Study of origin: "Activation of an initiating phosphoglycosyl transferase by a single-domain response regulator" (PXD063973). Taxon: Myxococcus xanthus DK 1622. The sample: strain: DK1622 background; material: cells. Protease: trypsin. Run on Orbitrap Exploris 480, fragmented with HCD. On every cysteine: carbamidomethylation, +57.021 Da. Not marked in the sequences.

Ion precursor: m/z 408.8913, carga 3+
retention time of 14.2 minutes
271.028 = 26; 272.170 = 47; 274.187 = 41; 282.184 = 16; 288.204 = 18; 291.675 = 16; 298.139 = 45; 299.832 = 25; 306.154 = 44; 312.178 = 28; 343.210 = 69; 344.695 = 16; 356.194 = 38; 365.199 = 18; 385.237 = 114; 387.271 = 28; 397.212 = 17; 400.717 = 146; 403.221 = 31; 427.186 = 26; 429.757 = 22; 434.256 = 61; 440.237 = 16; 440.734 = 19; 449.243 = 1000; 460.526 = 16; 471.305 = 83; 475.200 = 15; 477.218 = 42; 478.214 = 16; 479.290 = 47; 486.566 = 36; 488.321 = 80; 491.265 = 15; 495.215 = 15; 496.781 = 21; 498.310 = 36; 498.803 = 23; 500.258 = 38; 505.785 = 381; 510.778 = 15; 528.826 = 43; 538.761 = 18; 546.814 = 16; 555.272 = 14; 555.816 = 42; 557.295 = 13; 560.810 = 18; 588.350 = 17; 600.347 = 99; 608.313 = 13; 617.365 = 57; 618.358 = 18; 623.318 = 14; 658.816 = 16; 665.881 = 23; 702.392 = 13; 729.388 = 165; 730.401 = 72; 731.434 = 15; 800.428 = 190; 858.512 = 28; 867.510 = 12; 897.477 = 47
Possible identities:
1. DVLPAEEKAPR - firm, 99%
Formula: C53H89N15O18
Calculated mass: 1223.6510 Da
Error: +0.9 ppm
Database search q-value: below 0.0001
From protein: Uncharacterized protein (MXAN_6932, Q1CX27)
Protein positions: 506-516
Measured neutral mass: 1223.652 Da
Order not shown by the fragments: D1-V2, P10-R11
Assignments: 272.170 y2; 343.210 y3; 471.305 y4; 600.347 y5; 729.388 y6; 365.199 y6++; 800.428 y7; 400.717 y7++; 897.477 y8; 449.243 y8++; 299.832 y8+++; 505.785 y9++; 291.675 y5-H2O++; 356.194 y6-H2O++; 440.237 y8-H2O++; 440.734 y8-NH3++; 496.781 y9-H2O++; 282.184 internal LPA; 298.139 internal PAE; 427.186 internal PAEE